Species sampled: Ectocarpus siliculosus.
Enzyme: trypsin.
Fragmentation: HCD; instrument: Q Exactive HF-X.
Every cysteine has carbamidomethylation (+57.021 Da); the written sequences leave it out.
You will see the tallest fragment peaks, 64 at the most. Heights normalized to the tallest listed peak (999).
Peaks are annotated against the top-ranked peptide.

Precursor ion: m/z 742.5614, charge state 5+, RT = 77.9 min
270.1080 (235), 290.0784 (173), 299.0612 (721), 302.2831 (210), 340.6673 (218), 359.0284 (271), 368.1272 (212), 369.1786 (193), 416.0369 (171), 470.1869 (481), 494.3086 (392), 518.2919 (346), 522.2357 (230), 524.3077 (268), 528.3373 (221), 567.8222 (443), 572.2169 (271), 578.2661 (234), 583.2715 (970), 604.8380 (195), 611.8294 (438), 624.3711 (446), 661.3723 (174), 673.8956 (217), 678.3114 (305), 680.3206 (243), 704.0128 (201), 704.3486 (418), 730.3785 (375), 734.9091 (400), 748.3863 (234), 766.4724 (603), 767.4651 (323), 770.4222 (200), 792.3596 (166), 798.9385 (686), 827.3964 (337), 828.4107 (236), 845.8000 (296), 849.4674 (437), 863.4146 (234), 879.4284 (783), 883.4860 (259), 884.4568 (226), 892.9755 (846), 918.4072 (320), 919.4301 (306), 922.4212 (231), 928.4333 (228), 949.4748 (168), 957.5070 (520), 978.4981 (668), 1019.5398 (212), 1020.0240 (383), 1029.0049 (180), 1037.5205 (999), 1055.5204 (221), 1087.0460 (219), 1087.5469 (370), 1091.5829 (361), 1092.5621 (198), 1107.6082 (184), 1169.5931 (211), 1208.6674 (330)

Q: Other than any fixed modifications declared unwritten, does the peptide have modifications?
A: No, none to report.

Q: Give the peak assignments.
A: 494.3086 y4; 1107.6082 y9; 1208.6674 y10 +T; 604.8380 y10^2+; 661.3723 y11^2+ +L; 734.9091 y12^2+ +F; 770.4222 y13^2+ +A; 798.9385 y14^2+ +G; 849.4674 y15^2+ +T; 892.9755 y16^2+ +S; 957.5070 y17^2+ +E; 1037.5205 y18^2+ +C; 1087.0460 y19^2+ +V; 470.1869 b4; 583.2715 b5 +I; 680.3206 b6 +P; 827.3964 b7 +F; 928.4333 b8 +T; 884.4568 y16-NH3^2+; 1029.0049 y18-NH3^2+; 1087.5469 y19^2+ isotope

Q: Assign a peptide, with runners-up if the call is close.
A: NPEEIPFTSTGAEYVCESTGAFLTEEKVQPHLK (confidence 99%)
Probable co-eluting peptide: WRKPVVPGDVLVMEMELVK, 3+, precursor 742.41. Ions: 748.3863 y6; 766.4724 b6; 879.4284 y7; 978.4981 y8; 1091.5829 y9